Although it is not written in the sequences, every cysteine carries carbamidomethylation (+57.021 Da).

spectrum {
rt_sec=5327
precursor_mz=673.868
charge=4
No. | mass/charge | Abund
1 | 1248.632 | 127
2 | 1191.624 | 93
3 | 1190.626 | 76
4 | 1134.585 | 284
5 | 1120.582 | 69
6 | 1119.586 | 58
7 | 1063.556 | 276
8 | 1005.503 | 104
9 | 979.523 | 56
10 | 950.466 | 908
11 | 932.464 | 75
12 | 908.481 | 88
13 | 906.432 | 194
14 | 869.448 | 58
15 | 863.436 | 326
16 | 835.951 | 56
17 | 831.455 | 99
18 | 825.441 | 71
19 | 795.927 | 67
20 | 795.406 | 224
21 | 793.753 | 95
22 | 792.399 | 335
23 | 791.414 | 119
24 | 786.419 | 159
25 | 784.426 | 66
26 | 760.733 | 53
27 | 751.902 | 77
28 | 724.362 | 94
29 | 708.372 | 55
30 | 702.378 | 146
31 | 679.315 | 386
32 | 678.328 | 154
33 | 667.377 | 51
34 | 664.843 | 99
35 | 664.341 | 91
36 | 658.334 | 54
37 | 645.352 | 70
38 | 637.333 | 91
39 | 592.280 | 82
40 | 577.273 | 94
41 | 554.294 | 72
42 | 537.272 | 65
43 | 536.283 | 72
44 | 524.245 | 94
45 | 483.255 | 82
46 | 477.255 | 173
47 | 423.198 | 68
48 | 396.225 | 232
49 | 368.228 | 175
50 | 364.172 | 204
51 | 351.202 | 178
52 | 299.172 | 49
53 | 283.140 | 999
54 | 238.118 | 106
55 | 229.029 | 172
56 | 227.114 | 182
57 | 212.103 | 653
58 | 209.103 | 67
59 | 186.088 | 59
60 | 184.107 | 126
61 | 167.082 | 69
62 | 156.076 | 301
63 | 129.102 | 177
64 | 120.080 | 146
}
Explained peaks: 1119.586 y10, 1190.626 y11 +A, 702.378 y13(2+) +GR, 751.902 y14(2+) +V, 129.102 b2(2+) +KK, 835.951 b15-H2O(2+), 1120.582 y10 13C, 1191.624 y11 13C
Best hit: KKIAMDILNYVGRADGKRGSWRTG
Assignment confidence: tentative
Precursor neutral mass: 2691.443 Da

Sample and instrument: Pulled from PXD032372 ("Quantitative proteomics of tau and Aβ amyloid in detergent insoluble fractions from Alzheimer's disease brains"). Sample origin: Homo sapiens. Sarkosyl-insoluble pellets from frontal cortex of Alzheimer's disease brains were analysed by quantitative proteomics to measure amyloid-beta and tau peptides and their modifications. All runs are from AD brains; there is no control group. Conditions of this sample: material: frontal cortex; clinical group: Alzheimer's disease. enzyme=Lys-N. Precursors were fragmented using HCD; instrument: Orbitrap Eclipse.